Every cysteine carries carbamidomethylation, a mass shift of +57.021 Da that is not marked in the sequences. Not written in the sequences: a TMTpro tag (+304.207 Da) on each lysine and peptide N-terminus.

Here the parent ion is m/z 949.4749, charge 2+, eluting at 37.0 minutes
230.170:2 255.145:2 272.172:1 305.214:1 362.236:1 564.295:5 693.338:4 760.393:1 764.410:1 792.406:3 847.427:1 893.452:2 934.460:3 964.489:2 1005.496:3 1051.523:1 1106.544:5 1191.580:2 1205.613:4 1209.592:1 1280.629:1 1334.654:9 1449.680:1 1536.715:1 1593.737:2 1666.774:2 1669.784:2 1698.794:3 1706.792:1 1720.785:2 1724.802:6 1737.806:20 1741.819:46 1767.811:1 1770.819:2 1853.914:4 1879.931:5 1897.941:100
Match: GSDEVTASSAATGTSPR
Probability correct: 0.99
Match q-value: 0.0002; Organism: Rattus norvegicus; Measured neutral mass: 1896.935 Da
Marked peaks:
y2-NH3	255.15
y2	272.17
intact tag	305.21
b1	362.24
b3	564.30
b4	693.34
y8	760.39
a5	764.41
b5	792.41
y9	847.43
b6	893.45
y10	934.46
b7	964.49
y11	1005.50
b8	1051.52
y12	1106.54
b10-H2O	1191.58
y13	1205.61
b10	1209.59
b11	1280.63
y14	1334.65
y15	1449.68
y16	1536.72
precursor	1897.94

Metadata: The sample derives from Rattus norvegicus. Experimental condition: material: hippocampus; time: young adult (8 weeks old at start); tmt mix: ethanol gavage and water gavage rats; fraction: 8. The digestion used trypsin. What were the spectra measured on? Q Exactive HF.